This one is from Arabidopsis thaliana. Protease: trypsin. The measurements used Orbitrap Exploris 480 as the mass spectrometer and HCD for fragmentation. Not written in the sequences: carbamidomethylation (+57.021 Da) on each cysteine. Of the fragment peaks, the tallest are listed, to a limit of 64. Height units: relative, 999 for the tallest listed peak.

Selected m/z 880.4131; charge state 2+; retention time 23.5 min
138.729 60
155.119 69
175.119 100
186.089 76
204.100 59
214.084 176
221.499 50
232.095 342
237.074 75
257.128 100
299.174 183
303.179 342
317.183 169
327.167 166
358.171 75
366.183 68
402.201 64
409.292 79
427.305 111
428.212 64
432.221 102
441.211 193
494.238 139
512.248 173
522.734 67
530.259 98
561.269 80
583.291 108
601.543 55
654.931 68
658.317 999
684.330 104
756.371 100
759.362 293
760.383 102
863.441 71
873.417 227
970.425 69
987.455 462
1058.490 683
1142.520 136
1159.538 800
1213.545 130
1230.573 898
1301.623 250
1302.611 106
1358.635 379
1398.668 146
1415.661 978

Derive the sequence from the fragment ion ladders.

Given a precursor m/z of 880.4131 and a charge of 2+, the neutral mass equals 1758.812 Da.

y ladder as read from the C-terminus, with water plus a proton (19.018) as the base:
y1 175.119: +156.101 = R
y2 303.179: +128.060 = Q
y3 432.221: +129.042 = E
y4 561.269: +129.048 = E
y5 658.317: +97.048 = P
y6 759.362: +101.045 = T
y7 873.417: +114.055 = N
y8 987.455: +114.038 = N
y9 1058.490: +71.035 = A
y10 1159.538: +101.048 = T
y11 1230.573: +71.035 = A
y12 1301.623: +71.050 = A
y13 1358.635: +57.012 = G
y14 1415.661: +57.026 = G
Difference between MH+ and the last y ion: 344.16 = an unresolved gap

Take a proton (1.007) as the start and read the b series from the N-terminus:
b? 232.095: +231.088 = possibly A + C(+57.02)
b? 402.201: +170.106 = possibly A + V, or G + L/I
b? 530.259: +128.058 = possibly Q, or A + G

Across the two ladders, b 232.095 to the complement of y 1415.661: 113.07 = L/I

From these steps alone: [gap 231.088]LGGAATANNTPEEQR. I and L are not distinguished.

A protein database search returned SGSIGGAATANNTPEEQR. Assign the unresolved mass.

Gap 231.088 -> SGS (231.086)
Peptide mass: 1758.813 Da (calculated).

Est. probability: 0.99
Labelled peaks: 175.119 = y1, 186.089 = int. AN, 204.100 = a3, 214.084 = b3-H2O, 232.095 = b3, 257.128 = int. GGAA, 299.174 = int. IGGA, 303.179 = y2, 327.167 = b4-H2O, 358.171 = int. ATAN, 402.201 = b5, 432.221 = y3, 441.211 = b6-H2O, 512.248 = b7-H2O, 530.259 = b7, 561.269 = y4, 583.291 = b8-H2O, 658.317 = y5, 684.330 = b9-H2O, 756.371 = y15-NH3 2+, 759.362 = y6, 873.417 = y7, 970.425 = y8-NH3, 987.455 = y8, 1058.490 = y9, 1142.520 = y10-NH3, 1159.538 = y10, 1213.545 = y11-NH3, 1230.573 = y11, 1301.623 = y12, 1358.635 = y13, 1415.661 = y14